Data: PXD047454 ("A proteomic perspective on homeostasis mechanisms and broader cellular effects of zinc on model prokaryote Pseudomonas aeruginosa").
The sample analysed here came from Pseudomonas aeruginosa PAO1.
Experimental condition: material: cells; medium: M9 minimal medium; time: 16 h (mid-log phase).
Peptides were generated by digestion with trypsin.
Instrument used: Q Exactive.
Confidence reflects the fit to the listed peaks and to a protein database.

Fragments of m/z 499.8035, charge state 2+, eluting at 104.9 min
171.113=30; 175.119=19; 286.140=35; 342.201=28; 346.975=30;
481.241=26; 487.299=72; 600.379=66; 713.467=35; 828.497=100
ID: AVDLLIQAR
Chance of being right: 0.99
PTMs: none; Formula: C44H79N13O13; Intensity explained: 87%; Cleavages seen: 5 of 8; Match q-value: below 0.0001; Neutral mass: 997.592 Da
Identified fragments:
- 175.119: y1
- 487.299: y4
- 600.379: y5
- 713.467: y6
- 828.497: y7
- 171.113: b2
- 286.140: b3
- 342.201: DLL internal